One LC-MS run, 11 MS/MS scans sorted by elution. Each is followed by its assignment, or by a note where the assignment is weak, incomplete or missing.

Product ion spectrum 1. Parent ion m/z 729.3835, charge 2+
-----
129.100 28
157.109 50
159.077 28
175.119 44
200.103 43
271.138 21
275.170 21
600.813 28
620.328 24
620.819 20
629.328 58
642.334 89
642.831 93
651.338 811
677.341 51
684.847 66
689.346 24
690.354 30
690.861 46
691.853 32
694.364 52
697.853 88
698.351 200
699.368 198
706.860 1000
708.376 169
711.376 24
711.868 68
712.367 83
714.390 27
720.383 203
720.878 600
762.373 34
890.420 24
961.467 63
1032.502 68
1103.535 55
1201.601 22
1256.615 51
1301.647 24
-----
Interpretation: none found

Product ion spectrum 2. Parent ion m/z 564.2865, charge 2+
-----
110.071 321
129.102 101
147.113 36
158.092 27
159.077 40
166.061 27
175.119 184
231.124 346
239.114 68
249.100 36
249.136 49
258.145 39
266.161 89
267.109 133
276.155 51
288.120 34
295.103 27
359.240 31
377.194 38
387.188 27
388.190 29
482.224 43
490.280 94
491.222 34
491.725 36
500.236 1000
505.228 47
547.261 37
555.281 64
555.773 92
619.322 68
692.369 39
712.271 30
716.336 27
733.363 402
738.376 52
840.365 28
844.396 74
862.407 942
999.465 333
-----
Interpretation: KHENEMALR
Reliability: almost certain, 99%
Runners-up: nothing close
Peak labels: 110.071 (H immonium); 158.092 (y1-NH3); 175.119 (y1); 239.114 (int(HE-CO)); 249.100 (int(HE-H2O)); 249.136 (b2-NH3); 266.161 (b2); 267.109 (int(HE)); 359.240 (y3); 377.194 (b3-H2O); 490.280 (y4); 491.725 (y8-NH3^2); 500.236 (y8^2); 555.281 (p-H2O^2); 555.773 (p-NH3^2); 619.322 (y5); 716.336 (y6-NH3); 733.363 (y6); 840.365 (b7); 844.396 (y7-H2O); 862.407 (y7); 999.465 (y8)

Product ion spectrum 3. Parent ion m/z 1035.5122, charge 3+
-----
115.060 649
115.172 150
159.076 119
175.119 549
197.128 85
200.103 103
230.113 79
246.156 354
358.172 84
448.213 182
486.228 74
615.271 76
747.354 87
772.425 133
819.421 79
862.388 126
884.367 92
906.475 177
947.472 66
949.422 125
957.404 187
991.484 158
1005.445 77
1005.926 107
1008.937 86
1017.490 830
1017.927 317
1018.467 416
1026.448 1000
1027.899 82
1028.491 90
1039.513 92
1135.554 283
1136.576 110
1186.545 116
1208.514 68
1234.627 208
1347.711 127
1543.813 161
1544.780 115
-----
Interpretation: SAAQQELDGKPAS[+79.9663]PTPVIVTSQTANKEEK
Reliability: more likely than not, 75%
Runners-up: SAAQQELDGKPASPT[+79.9663]PVIVTSQTANKEEK (less likely, 5%)
These differ only in where the modification sits.
Peak labels for the leading candidate: 159.076 (b2); 230.113 (b3); 358.172 (b4); 486.228 (b5); 615.271 (b6); 772.425 (y14^2); 819.421 (y7); 947.472 (y8); 1017.490 (y9-NH3); 1028.491 (b10); 1135.554 (y10); 1234.627 (y11); 1347.711 (y12); 1543.813 (y14)

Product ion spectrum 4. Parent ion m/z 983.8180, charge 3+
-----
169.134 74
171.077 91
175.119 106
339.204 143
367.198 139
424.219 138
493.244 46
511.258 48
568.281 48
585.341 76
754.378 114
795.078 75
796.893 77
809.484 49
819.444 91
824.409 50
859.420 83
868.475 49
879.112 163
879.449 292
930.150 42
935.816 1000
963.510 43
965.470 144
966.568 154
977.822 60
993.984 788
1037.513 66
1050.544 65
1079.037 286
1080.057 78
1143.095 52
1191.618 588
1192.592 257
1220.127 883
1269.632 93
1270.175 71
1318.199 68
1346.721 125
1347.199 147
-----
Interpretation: GSP[+15.9949]GPVGPQGLP[+15.9949]GVAGRP[+15.9949]GPEGPEGPP[+15.9949]GPTGR
Reliability: less likely, 35%
Runners-up: nothing close
Peak labels: 175.119 (y1); 367.198 (int(P[+15.9949]GPV)); 424.219 (int(P[+15.9949]GPVG)); 493.244 (b6-H2O); 511.258 (b6); 568.281 (b7); 754.378 (y8); 859.420 (y18^2); 977.822 (p-H2O^3); 993.984 (y21^2); 1037.513 (y11); 1050.544 (y22^2); 1079.037 (y23^2); 1220.127 (y26^2); 1269.632 (y27^2)

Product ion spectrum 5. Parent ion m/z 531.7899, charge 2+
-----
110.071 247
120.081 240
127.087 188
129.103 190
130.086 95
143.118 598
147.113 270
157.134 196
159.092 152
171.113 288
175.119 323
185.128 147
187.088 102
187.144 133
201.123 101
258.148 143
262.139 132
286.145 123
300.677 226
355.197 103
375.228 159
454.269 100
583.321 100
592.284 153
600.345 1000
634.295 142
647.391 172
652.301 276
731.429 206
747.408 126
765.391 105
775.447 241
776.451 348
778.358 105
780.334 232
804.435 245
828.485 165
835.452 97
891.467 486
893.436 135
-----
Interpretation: GLSGFPQSLR picked at isotope +1
Reliability: almost certain, 99%
Runners-up: nothing close
Peak labels: 120.081 (F immonium); 143.118 (a2); 171.113 (b2); 175.119 (y1); 201.123 (int(LS)); 258.148 (b3); 300.677 (y5^2); 583.321 (y5-NH3); 600.345 (y5); 747.408 (y6); 804.435 (y7); 891.467 (y8)

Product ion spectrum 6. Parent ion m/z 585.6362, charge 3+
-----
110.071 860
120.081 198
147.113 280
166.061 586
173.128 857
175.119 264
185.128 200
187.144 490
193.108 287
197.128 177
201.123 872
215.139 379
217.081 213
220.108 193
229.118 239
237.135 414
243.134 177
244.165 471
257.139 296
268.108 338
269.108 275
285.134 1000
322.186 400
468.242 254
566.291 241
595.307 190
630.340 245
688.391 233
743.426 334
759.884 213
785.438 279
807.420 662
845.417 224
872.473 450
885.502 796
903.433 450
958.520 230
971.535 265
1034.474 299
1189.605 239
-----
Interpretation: VHSELPGEVPLELGEK with a sodium ion in place of a proton (+21.982 Da) (unlocalised)
Reliability: about even, 40%
Runners-up: nothing close
Peak labels: 110.071 (H immonium); 147.113 (y1); 237.135 (b2); 566.291 (b5); 595.307 (y11^2); 688.391 (y6); 759.884 (y14^2); 785.438 (y7); 1189.605 (y11)

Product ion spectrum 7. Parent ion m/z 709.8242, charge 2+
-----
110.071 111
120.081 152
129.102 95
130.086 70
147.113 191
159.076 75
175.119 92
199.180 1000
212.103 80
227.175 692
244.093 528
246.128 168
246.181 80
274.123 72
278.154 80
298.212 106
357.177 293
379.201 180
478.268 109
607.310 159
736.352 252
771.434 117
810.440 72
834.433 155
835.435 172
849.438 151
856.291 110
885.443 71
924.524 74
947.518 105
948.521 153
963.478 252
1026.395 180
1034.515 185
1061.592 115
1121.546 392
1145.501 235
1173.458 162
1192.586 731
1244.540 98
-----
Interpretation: C[+57.0215]LMEGAGDVAFVK plus a sodium ion in place of a proton (+21.982 Da), site not determined
Reliability: highly likely, 90%
Runners-up: nothing close
Peak labels: 120.081 (F immonium); 129.102 (y1-H2O); 130.086 (y1-NH3); 147.113 (y1); 246.128 (a2); 246.181 (y2); 274.123 (b2); 379.201 (y7^2); 856.291 (b8); 885.443 (y9); 1026.395 (b10); 1173.458 (b11)

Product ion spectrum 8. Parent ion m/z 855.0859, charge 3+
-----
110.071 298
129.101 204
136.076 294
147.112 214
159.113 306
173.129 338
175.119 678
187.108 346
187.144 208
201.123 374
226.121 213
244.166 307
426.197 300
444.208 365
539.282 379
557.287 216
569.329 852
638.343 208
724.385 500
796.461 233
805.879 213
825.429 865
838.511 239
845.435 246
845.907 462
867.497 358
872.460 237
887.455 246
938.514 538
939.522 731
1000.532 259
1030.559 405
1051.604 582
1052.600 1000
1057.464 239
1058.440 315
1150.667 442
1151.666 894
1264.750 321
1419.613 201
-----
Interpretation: VEKEETSGESVEDIYANIPDLPK picked at isotope +1
Reliability: highly likely, 90%
Runners-up: nothing close
Peak labels: 129.101 (y1-H2O); 136.076 (Y immonium); 147.112 (y1); 201.123 (a2); 244.166 (y2); 569.329 (y5); 796.461 (y7); 867.497 (y8); 1030.559 (y9); 1419.613 (b13)

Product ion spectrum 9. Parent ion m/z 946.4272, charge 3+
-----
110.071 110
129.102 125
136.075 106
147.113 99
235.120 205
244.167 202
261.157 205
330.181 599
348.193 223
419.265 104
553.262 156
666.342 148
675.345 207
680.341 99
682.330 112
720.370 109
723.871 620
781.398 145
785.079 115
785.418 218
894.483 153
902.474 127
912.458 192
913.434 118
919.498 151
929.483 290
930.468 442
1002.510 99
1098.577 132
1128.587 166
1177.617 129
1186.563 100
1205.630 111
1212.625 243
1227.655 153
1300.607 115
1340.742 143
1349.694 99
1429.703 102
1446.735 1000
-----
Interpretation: GAESEDAREEEEEEMLASSIGDVEPK picked at isotope +1
Reliability: about even, 60%
Runners-up: nothing close
Peak labels: 129.102 (y1-H2O); 147.113 (y1); 244.167 (y2); 1002.510 (y10); 1098.577 (y11-NH3)

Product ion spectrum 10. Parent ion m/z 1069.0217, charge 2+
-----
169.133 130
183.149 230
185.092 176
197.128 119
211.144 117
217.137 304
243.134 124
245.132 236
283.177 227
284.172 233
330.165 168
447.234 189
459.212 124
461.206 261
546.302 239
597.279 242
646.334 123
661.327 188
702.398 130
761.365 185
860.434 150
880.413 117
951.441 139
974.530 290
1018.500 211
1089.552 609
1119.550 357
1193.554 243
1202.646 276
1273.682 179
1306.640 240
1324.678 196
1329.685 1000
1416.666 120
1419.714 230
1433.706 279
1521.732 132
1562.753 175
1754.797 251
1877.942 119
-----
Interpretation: MLTDLEC[+57.0215]AIN[+0.9840]SLIDVYHK picked at isotope +1
Reliability: highly likely, 90%
Runners-up: nothing close
Peak labels: 217.137 (a2); 245.132 (b2); 284.172 (y2); 330.165 (int(LTD)); 447.234 (y3); 459.212 (int(TDLE)); 461.206 (b4); 546.302 (y4); 661.327 (y5); 974.530 (y8); 1089.552 (y9); 1202.646 (y10); 1273.682 (y11); 1433.706 (y12); 1562.753 (y13)

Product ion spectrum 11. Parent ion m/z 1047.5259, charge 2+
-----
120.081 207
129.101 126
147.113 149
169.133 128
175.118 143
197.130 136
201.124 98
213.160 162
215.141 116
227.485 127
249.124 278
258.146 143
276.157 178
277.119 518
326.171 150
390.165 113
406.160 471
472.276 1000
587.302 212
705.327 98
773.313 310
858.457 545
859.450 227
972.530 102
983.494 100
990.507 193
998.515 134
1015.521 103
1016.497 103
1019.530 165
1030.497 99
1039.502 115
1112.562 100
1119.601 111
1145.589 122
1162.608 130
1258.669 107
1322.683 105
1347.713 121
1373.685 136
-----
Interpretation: FEELNADLFR[+0.9840]GTLDPVEK
Reliability: about even, 40%
Runners-up: nothing close
Peak labels: 120.081 (F immonium); 129.101 (y1-H2O); 147.113 (y1); 169.133 (int(PV-CO)); 197.130 (int(PV)); 215.141 (int(TL)); 249.124 (a2); 258.146 (y2-H2O); 276.157 (y2); 277.119 (b2); 326.171 (int(LDP)); 406.160 (b3); 472.276 (y4); 587.302 (y5); 858.457 (y8); 998.515 (y9-NH3); 1145.589 (y10-NH3); 1162.608 (y10); 1258.669 (y11-NH3); 1373.685 (y12-NH3)

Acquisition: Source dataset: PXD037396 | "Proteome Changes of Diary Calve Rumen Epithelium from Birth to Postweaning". The sample material stems from Bos taurus. The sample: strain: Holstein; material: rumen epithelium. Protease: trypsin. Fragmentation: HCD; instrument: Q Exactive HF.